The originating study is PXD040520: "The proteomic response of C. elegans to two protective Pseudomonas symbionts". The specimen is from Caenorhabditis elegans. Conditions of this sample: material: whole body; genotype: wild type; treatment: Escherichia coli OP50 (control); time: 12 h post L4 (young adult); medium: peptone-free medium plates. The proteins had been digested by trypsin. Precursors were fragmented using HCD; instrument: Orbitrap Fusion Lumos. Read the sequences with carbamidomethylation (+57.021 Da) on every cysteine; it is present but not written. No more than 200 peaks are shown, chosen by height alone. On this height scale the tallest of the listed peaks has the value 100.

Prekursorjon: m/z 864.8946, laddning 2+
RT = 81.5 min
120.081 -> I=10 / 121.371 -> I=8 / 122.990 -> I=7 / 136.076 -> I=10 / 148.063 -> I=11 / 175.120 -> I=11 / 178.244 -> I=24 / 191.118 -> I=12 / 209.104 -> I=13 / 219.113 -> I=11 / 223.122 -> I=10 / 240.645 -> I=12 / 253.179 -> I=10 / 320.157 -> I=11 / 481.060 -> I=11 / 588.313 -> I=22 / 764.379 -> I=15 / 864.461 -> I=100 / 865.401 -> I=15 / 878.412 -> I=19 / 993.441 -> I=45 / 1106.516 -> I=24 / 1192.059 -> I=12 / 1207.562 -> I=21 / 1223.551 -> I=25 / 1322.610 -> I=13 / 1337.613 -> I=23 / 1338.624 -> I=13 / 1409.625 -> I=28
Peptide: AFTSDTIDNSGTCAIR, high
Mods: only the fixed ones; Theoretical neutral mass: 1727.7785 Da; Explained intensity: 40%; Bonds covered: 9 of 15; From protein: C6 domain-containing protein (CELE_R07B1.13, B5U8L3); Location: 58-73; Order taken from the database: A1-F2, S10-I15
Peak assignments: 120.081 (F immonium) | 175.120 (y1) | 191.118 (a2) | 219.113 (b2) | 320.157 (b3) | 764.379 (y7) | 878.412 (y8) | 993.441 (y9) | 1106.516 (y10) | 1207.562 (y11) | 1322.610 (y12) | 1409.625 (y13)